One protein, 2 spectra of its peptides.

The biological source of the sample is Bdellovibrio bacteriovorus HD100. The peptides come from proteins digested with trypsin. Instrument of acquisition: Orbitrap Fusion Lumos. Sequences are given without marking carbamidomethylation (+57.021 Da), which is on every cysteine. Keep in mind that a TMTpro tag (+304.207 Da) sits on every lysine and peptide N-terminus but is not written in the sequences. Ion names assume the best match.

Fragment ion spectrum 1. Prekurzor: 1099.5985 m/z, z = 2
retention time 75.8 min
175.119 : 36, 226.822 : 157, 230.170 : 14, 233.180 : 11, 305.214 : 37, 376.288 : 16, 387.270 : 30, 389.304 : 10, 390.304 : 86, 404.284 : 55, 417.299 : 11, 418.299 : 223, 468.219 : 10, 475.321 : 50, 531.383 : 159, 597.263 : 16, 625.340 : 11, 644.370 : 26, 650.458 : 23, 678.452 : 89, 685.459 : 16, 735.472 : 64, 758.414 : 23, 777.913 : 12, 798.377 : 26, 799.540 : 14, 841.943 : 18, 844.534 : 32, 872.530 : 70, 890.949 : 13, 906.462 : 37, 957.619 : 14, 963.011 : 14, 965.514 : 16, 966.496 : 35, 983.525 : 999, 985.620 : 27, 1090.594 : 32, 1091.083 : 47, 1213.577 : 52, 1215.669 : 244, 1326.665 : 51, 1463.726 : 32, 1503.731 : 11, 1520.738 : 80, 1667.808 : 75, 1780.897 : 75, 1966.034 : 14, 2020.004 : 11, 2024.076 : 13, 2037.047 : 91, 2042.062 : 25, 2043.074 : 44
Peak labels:
- 175.119: y1
- 305.214: cleaved tag
- 387.270: y3
- 390.304: a1
- 418.299: b1
- 468.219: int. PQNQ
- 531.383: b2
- 597.263: int. PQNQE
- 644.370: y5
- 650.458: a3
- 678.452: b3
- 735.472: b4
- 758.414: y6
- 777.913: b11++
- 841.943: b12++
- 844.534: a5
- 872.530: b5
- 890.949: y15++
- 906.462: b13++
- 957.619: a6
- 963.011: b14++
- 965.514: y8-H2O
- 966.496: y8-NH3
- 983.525: y8
- 985.620: b6
- 1090.594: precursor-H2O++
- 1091.083: precursor-NH3++
- 1213.577: y10
- 1215.669: b8
- 1326.665: y11
- 1463.726: y12
- 1503.731: y13-NH3
- 1520.738: y13
- 1667.808: y14
- 1780.897: y15
- 2024.076: b15
Sequence: ILFGHLDDPQNQELVR [99%]

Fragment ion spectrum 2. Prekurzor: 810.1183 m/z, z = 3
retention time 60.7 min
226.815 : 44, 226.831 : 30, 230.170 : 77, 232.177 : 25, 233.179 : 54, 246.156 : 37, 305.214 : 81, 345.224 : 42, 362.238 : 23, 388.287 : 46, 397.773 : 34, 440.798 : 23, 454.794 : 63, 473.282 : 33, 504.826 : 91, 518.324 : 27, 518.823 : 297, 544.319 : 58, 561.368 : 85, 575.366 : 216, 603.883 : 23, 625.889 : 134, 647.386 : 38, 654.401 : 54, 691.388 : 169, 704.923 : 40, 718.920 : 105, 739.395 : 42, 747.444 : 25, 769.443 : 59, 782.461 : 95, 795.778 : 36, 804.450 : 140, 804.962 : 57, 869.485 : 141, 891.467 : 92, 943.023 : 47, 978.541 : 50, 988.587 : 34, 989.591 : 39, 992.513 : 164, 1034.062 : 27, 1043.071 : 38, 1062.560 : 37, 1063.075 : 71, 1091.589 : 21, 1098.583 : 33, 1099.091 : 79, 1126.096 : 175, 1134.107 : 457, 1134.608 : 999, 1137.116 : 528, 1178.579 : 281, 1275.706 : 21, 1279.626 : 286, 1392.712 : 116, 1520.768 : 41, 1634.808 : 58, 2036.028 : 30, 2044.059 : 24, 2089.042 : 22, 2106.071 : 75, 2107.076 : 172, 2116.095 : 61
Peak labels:
- 246.156: y2
- 305.214: cleaved tag
- 345.224: y3
- 362.238: b1
- 397.773: b2++
- 454.794: b3++
- 473.282: y4
- 518.823: b4++
- 544.319: y5
- 575.366: b5++
- 625.889: b6++
- 654.401: b7++
- 691.388: y6
- 718.920: b8++
- 769.443: b9++
- 804.450: precursor-NH3+++
- 804.962: b10++
- 869.485: b11++
- 891.467: y8
- 943.023: b12++
- 978.541: b13++
- 992.513: y9
- 1034.062: y16++
- 1178.579: y11
- 1279.626: y12
- 1392.712: y13
- 1520.768: y14
- 1634.808: y15
Sequence: GKNQLTGETAEFAQVAR [99%]

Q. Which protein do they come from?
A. Aconitate hydratase A (leuC, Q6MJJ3).

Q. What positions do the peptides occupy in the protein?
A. ILFGHLDDPQNQELVR (40-55), GKNQLTGETAEFAQVAR (606-622).

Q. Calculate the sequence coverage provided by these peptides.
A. 33 of 752 residues (4%).